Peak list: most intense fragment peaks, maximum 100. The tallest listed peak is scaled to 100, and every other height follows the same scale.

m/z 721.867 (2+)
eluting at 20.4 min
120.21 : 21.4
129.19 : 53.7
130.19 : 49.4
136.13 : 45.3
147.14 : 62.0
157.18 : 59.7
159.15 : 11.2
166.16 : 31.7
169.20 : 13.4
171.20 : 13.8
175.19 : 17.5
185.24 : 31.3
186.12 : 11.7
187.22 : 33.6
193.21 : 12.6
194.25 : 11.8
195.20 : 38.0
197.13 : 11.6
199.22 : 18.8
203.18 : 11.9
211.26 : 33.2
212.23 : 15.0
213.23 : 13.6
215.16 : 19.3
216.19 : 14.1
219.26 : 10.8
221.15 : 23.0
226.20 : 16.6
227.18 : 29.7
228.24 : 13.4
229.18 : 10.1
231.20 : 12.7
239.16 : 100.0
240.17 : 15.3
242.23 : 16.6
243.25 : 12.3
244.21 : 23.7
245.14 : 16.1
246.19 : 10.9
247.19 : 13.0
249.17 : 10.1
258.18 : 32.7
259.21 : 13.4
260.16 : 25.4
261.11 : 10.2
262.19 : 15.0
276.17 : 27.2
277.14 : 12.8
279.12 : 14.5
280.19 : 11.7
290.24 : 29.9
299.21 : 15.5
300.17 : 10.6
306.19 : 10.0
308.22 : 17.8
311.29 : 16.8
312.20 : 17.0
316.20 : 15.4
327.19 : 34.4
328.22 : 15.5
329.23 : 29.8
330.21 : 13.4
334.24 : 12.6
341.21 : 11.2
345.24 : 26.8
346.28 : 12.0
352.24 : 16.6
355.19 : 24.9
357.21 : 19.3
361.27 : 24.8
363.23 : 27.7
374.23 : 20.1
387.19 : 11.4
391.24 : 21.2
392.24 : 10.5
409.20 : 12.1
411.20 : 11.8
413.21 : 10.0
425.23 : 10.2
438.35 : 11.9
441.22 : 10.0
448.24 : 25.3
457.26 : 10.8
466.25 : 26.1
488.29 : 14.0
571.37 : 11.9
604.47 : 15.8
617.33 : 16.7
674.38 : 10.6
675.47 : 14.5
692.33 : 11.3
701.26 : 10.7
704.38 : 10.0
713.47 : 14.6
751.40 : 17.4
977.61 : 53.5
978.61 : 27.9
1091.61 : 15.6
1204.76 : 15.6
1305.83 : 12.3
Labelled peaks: 120.21 = immonium F, 129.19 = y1-H2O, 147.14 = y1, 211.26 = a2, 221.15 = b2-H2O, 239.16 = b2, 242.23 = y2-H2O, 260.16 = y2, 334.24 = b3-H2O, 352.24 = b3, 361.27 = y3, 438.35 = a4, 448.24 = b4-H2O, 466.25 = b4, 604.47 = y5, 674.38 = b6-H2O, 692.33 = b6, 751.40 = y6, 977.61 = y8, 978.61 = y8 iso1, 1091.61 = y9, 1204.76 = y10, 1305.83 = y11
Likeliest peptide: HTLNPEFNETLK
Confidence: confident, 99%
PTMs: none
Cleavages seen: 9 of 11
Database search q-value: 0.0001
From protein: Uncharacterized protein LOC408337 isoform X1 (LOC408337, A0A7M7MQ13)
Protein positions: 3037-3048
Protein's organism: Apis mellifera
Measured neutral mass: 1441.719 Da
Order not shown by the fragments: P5-E6, N8-E9

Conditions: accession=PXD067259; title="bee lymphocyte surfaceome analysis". The sample comes from Apis mellifera. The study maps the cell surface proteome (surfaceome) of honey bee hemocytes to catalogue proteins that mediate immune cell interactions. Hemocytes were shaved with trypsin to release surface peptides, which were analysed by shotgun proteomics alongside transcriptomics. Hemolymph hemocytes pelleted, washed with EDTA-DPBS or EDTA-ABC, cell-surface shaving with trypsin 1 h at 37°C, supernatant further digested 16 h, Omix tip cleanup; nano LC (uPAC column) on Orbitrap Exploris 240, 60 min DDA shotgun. Conditions of this sample: material: hemocytes; extract: cell-surface tryptic shaving peptides. Enzymatic digestion was performed using trypsin. Acquisition: HCD on Orbitrap Exploris 240. Fragments were measured at unit resolution, so match them within 0.5 m/z.